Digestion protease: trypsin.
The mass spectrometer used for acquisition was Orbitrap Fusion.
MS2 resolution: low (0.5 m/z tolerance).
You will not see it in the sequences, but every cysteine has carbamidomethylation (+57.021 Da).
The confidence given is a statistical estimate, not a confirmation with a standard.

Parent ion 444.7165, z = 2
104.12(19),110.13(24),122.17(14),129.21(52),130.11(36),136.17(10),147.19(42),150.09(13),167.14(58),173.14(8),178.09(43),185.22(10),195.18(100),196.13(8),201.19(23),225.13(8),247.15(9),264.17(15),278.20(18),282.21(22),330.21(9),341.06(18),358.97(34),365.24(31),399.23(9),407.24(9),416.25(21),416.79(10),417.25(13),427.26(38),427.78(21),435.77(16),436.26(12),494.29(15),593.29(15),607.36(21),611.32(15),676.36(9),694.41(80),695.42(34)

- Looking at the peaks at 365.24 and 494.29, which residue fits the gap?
  The gap comes to 129.05. The residue that fits is glutamate (E), residue mass 129.04.

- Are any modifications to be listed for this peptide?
  No, there is none to report.

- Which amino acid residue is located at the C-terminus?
  Lysine (K)

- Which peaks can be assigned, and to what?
  147.19 = y1 +K; 278.20 = y2 +M; 365.24 = y3 +S; 494.29 = y4 +E; 607.36 = y5 +L; 694.41 = y6 +S; 416.25 = y7^2 +H; 195.18 = b2 +GH; 282.21 = b3 +S; 611.32 = b6 +LES; 129.21 = y1-18; 676.36 = y6-18; 264.17 = b3-18; 593.29 = b6-18; 167.14 = a2; 435.77 = prec-18^2; 104.12 = M immonium; 110.13 = H immonium; 695.42 = y6 isotope

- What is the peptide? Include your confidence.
  GHSLESMK - confident

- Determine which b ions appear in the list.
  b2, b3 and b6.

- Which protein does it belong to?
  DUF1059 domain-containing protein (Nmar_0014, A9A505), residues 71 to 78.

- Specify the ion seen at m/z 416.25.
  The peak at m/z 416.25 is the ion y7^2, which here means the last 7 residues (HSLESMK), charge 2+.

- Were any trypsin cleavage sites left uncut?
  None were missed.